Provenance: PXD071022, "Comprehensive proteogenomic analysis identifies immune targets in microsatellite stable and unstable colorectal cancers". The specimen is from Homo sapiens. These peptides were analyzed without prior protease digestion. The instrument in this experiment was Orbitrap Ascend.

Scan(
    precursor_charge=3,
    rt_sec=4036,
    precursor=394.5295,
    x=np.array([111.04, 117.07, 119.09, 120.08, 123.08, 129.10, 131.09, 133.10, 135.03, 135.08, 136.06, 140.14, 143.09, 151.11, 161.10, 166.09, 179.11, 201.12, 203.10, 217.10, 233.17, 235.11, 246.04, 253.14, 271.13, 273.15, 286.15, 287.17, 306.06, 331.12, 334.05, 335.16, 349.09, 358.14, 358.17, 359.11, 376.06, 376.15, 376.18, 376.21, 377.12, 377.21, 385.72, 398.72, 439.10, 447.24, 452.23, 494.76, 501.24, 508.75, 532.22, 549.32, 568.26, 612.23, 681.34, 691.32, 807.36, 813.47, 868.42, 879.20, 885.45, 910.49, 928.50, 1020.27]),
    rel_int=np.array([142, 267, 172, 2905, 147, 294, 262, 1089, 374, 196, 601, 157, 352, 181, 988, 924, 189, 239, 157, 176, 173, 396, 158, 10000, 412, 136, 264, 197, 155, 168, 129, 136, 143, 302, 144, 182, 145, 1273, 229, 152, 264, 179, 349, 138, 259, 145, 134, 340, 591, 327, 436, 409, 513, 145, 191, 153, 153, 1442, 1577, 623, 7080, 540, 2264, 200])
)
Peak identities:
m/z 120.08: imm(F)
m/z 166.09: y1
m/z 286.15: b2
m/z 377.21: b6-NH3 2+
m/z 385.72: b6 2+
m/z 501.24: b4
m/z 508.75: b8 2+
m/z 568.26: y4
m/z 681.34: y5
m/z 868.42: b7-NH3
m/z 885.45: b7
Candidate: RETNIRDMF - 99%
Elemental formula: C49H80N16O16S | Precursor error: +0.7 ppm | Backbone bonds with an ion: 6 of 8 | Source protein: Protein sel-1 homolog 1 (SEL1L, Q9UBV2) | Position in protein: 722-730 | Protein's organism: Homo sapiens | Order not shown by the fragments: R1-E2, T3-N4